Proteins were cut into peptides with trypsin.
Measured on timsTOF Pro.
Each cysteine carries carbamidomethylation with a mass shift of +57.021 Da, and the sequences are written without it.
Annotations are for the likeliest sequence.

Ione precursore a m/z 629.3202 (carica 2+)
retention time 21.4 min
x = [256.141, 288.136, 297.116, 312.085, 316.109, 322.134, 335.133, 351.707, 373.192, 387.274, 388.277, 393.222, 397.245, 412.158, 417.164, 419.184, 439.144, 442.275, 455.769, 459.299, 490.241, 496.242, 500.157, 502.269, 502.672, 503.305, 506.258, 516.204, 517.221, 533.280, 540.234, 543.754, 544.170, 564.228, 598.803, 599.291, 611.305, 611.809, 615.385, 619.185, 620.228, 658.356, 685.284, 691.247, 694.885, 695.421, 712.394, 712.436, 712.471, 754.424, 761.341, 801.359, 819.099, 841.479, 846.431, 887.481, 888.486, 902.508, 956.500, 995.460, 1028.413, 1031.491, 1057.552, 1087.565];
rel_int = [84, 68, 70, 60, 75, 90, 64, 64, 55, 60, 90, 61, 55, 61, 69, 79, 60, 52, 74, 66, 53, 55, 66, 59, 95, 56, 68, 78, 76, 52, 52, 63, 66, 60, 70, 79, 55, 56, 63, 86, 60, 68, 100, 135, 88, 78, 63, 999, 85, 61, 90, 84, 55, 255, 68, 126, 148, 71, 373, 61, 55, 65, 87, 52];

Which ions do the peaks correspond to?
387.27 (y(3) +VLR), 615.39 (y(5) +ID), 712.44 (y(6) +P), 841.48 (y(7) +E), 956.50 (y(8) +D), 1057.55 (y(9) +T), 417.16 (b(4))

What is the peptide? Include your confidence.
* AETDEPIDVLR (99%)

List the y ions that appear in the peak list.
y3, y5, y6, y7, y8 and y9.

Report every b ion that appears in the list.
b4.